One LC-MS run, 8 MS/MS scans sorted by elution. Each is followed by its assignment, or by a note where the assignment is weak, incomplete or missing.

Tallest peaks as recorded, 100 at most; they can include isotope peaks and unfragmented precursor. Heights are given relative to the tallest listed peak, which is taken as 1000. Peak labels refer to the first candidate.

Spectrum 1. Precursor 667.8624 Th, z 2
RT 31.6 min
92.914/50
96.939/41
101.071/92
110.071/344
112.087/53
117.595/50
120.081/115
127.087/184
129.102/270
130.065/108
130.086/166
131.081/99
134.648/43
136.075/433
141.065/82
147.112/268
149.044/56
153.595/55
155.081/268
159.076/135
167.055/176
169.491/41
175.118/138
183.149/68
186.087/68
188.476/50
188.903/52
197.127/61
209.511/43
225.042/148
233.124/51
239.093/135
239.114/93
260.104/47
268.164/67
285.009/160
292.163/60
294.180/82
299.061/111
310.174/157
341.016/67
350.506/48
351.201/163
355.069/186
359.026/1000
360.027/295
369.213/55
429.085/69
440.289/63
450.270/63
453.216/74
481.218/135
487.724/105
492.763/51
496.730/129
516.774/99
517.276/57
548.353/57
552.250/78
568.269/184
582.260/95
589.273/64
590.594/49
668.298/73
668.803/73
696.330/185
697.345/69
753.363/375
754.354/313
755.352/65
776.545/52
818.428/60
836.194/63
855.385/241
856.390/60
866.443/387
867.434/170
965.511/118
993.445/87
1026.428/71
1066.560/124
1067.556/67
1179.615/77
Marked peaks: {"175.118": "y1 +R", "753.363": "y7", "866.443": "y8 +I", "965.511": "y9 +V", "1066.560": "y10 +T", "155.081": "b2 +GP", "268.164": "b3 +L", "369.213": "b4 +T", "582.260": "y5-17", "351.201": "b4-18", "450.270": "b5-18", "127.087": "a2", "110.071": "immonium H", "112.087": "immonium R-17", "1067.556": "y10 iso1"}
Candidate peptides:
  GPLTVIGPHGTER isolated at M+1	confident
Mods: none; Matched intensity: 24%

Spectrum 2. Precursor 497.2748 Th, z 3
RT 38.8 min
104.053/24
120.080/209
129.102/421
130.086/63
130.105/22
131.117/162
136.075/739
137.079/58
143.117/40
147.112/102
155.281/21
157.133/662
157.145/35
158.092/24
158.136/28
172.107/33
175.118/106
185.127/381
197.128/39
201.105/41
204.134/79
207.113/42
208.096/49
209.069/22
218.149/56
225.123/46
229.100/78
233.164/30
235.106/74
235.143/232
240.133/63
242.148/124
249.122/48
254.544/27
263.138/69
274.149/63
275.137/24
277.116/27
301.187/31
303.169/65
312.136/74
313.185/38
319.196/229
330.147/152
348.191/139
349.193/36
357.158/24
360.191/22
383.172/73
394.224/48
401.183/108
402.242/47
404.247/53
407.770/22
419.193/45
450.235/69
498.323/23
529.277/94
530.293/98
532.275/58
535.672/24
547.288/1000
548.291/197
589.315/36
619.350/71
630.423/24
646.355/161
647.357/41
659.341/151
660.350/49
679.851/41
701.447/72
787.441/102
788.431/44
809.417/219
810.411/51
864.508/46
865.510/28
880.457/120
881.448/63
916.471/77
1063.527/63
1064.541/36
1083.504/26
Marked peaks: {"175.118": "y1 +R", "402.242": "y4 +AGV", "530.293": "y5 +Q", "659.341": "y6 +E", "787.441": "y7 +K", "394.224": "y7(2+)", "916.471": "y8 +E", "532.275": "y9(2+) +F", "242.148": "b2 +LQ", "313.185": "b3 +A", "158.092": "y1-17", "450.235": "y8-17(2+)", "679.851": "y12-17(2+)", "225.123": "b2-17", "120.080": "immonium F", "660.350": "y6 iso1"}
Candidate peptides:
  LQALFEKEQAGVR isolated at M+1	probable
Mods: none; Matched intensity: 15%

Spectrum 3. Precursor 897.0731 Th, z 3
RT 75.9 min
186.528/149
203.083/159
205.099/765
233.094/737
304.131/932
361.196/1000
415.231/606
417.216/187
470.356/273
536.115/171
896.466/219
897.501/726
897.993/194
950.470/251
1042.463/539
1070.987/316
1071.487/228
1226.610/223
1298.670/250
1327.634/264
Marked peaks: {"361.196": "y2 +WR", "1042.463": "y9", "1327.634": "y12 +TAI", "1070.987": "y20(2+)", "233.094": "b2 +TM", "304.131": "b3 +A", "417.216": "b4 +L", "205.099": "a2", "203.083": "internal MA", "1071.487": "y20(2+) iso1"}
Candidate peptides:
  TMALMGQMAMTGHTAITAAGEHDWR isolated at M+1	probable
Mods: none; Matched intensity: 63%

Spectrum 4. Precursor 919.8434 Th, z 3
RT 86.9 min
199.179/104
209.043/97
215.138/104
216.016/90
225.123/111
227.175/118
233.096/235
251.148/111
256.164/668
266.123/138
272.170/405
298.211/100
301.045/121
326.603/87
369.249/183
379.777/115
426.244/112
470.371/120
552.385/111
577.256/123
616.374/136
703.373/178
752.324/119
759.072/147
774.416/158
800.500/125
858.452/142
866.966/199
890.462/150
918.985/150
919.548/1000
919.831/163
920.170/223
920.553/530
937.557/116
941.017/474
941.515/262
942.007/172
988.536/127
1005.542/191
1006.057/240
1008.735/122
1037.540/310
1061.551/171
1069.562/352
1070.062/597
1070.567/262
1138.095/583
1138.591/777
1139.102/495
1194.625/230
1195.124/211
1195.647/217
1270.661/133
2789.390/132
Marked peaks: {"703.373": "y7", "774.416": "y8 +A", "988.536": "y10 +TL", "941.017": "y18(2+)", "1005.542": "y19(2+) +E", "1069.562": "y20(2+) +Q", "1138.095": "y21(2+) +H", "1194.625": "y22(2+) +L", "256.164": "b3 +ALA", "369.249": "b4 +L", "298.211": "internal LAL", "941.515": "y18(2+) iso1", "1070.062": "y20(2+) iso1", "1070.567": "y20(2+) iso2", "1138.591": "y21(2+) iso1", "1139.102": "y21(2+) iso2", "1195.124": "y22(2+) iso1"}
Candidate peptides:
  ALALLHQEPARPWTIATLAGEVGVSR isolated at M+1	probable
Mods: none; Matched intensity: 46%

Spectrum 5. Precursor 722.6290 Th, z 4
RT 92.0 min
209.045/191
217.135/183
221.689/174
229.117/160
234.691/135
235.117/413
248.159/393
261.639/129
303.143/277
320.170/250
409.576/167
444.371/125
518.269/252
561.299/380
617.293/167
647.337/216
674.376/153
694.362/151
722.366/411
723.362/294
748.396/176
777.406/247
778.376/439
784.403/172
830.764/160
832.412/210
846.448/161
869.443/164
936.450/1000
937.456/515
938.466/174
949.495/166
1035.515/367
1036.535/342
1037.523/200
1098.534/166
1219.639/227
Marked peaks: {"248.159": "y2 +TK", "647.337": "y6", "778.376": "y7 +M", "1219.639": "y11", "869.443": "y16(2+)", "320.170": "b2 +YR", "936.450": "b8", "1035.515": "b9 +V", "518.269": "b9(2+)", "784.403": "b14(2+)", "832.412": "y15-17(2+)", "303.143": "b2-17", "229.117": "b4-17(2+)", "235.117": "internal PH", "617.293": "internal PGTFVD", "937.456": "b8 iso1", "938.466": "b8 iso2"}
Candidate peptides:
  YRPGTFVDVIGQPHVVQTLMNAVDTK isolated at M+2	probable
Mods: none; Matched intensity: 57%

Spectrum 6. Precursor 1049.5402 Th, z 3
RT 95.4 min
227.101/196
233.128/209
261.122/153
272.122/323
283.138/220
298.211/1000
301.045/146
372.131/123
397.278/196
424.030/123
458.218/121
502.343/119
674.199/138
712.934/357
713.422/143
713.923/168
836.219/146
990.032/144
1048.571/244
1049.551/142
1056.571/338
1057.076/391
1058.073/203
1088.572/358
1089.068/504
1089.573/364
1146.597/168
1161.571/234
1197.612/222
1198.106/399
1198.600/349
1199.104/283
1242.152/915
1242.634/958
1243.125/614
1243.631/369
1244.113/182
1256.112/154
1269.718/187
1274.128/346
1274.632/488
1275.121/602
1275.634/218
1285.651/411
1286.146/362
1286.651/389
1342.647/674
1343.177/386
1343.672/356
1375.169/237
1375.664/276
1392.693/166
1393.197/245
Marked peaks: {"712.934": "y13(2+)", "1088.572": "y20(2+)", "1274.128": "y23(2+) +PC[Carbamidomethyl]N", "298.211": "b3 +AII", "397.278": "b4 +V", "1056.571": "y20-64(2+)", "372.131": "internal PC[Carbamidomethyl]N", "1057.076": "y20-64(2+) iso1", "1089.068": "y20(2+) iso1", "1089.573": "y20(2+) iso2", "1274.632": "y23(2+) iso1"}
Candidate peptides:
  AIIVNSPC[Carbamidomethyl]NPTGAM[Oxidation]YDRPTLEAIATLALR isolated at M+2	possible
  AIIVN[Deamidated]SPC[Carbamidomethyl]NPTGAM[Oxidation]YDRPTLEAIATLALR isolated at M+1	unlikely

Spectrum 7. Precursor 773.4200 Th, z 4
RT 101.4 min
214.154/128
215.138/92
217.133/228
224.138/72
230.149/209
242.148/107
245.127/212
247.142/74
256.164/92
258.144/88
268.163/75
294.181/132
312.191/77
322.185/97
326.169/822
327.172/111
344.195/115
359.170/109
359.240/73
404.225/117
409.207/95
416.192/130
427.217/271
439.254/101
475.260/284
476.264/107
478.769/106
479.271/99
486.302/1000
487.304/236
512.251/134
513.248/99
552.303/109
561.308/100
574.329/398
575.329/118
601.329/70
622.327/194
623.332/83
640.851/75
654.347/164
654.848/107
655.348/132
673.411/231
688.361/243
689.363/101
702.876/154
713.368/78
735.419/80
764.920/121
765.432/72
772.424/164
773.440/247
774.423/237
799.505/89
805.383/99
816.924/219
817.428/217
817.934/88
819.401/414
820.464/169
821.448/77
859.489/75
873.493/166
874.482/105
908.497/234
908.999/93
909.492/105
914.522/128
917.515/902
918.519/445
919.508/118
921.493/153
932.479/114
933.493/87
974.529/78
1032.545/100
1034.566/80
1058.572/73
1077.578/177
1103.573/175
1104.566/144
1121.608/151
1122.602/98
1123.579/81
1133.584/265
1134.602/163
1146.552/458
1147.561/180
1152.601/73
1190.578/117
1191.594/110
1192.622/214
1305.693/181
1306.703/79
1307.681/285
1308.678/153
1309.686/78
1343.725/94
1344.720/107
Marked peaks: {"404.225": "y4", "475.260": "y5 +A", "574.329": "y6 +V", "820.464": "y8 +FV", "917.515": "y9 +P", "1032.545": "y10 +D", "1133.584": "y11 +T", "1343.725": "y13 +PI", "322.185": "b3 +LAH", "873.493": "b8", "974.529": "b9 +T", "1121.608": "b10 +F", "561.308": "b10(2+)", "1307.681": "b11 +W", "654.347": "b11(2+)", "702.876": "b12(2+) +P", "816.924": "b14(2+) +ID", "478.769": "b9-18(2+)", "552.303": "b10-18(2+)", "1077.578": "b19-18(2+)", "294.181": "internal PIT-18", "312.191": "internal PIT", "326.169": "internal PID", "344.195": "internal PFV", "427.217": "internal PITD", "439.254": "internal PIDI", "512.251": "internal WPID", "327.172": "internal PID iso1", "476.264": "y5 iso1", "479.271": "b9-18(2+) iso1", "575.329": "y6 iso1", "654.848": "b11(2+) iso1", "655.348": "b11(2+) iso2", "817.428": "b14(2+) iso1", "817.934": "b14(2+) iso2", "918.519": "y9 iso1", "1122.602": "b10 iso1", "1308.678": "b11 iso1", "1309.686": "b11 iso2", "1344.720": "y13 iso1"}
Candidate peptides:
  LAHTITHVTFWPIDIPITDPFVVATGAR isolated at M+2	confident
Mods: none; Matched intensity: 46%

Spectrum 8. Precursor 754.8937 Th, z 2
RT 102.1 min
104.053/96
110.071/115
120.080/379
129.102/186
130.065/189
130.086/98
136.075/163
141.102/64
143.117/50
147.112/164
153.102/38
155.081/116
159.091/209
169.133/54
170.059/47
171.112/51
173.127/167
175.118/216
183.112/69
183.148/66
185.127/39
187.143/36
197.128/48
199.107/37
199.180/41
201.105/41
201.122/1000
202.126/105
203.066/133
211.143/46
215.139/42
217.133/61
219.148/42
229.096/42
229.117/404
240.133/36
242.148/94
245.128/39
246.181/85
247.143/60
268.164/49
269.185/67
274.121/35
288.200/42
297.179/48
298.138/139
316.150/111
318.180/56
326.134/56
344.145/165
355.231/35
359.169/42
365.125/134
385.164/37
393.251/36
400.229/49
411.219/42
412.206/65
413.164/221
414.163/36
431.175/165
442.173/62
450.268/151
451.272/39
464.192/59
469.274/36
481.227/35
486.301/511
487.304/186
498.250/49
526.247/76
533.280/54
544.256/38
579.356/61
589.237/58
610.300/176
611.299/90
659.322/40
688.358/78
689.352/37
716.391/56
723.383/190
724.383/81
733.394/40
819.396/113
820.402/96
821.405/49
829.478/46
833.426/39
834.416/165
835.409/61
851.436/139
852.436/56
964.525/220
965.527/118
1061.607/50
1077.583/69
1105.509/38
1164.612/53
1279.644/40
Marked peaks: {"147.112": "y1 +K", "246.181": "y2 +V", "393.251": "y3 +F", "450.268": "y4 +G", "610.300": "y5 +C[Carbamidomethyl]", "723.383": "y6 +L", "851.436": "y7 +Q", "964.525": "y8 +L", "229.117": "b2 +DL", "344.145": "b3 +D", "431.175": "b4 +S", "544.256": "b5 +L", "129.102": "y1-18", "130.086": "y1-17", "834.416": "y7-17", "688.358": "y12-17(2+)", "326.134": "b3-18", "413.164": "b4-18", "526.247": "b5-18", "201.122": "a2", "316.150": "a3", "203.066": "internal DS", "219.148": "internal FV-28", "242.148": "internal LQ", "247.143": "internal FV", "274.121": "internal LC[Carbamidomethyl]", "355.231": "internal LLQ", "365.125": "internal C[Carbamidomethyl]GF", "464.192": "internal C[Carbamidomethyl]GFV", "120.080": "immonium F", "202.126": "a2 iso1", "451.272": "y4 iso1", "611.299": "y5 iso1", "724.383": "y6 iso1", "852.436": "y7 iso1", "965.527": "y8 iso1"}
Candidate peptides:
  DLDSLLQLC[Carbamidomethyl]GFVK isolated at M+1	confident
Mods: carbamidomethylation on C9; Matched intensity: 53%

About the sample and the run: Derived from Nitrospira moscoviensis. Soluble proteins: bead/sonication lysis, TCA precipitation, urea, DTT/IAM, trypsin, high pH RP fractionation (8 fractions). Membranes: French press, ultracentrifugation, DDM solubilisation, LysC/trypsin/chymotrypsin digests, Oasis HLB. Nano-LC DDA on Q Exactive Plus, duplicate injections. Recorded for this sample: run type: fraction series; strain: M-1; genome: NZ_CP011801.1; material: cells; medium: NOB mineral salts medium with nitrite; setting: membrane bioreactor, steady state; extract: soluble protein fraction, high pH reversed-phase fractionated; fraction: high pH fraction 8. The digesting enzyme was trypsin.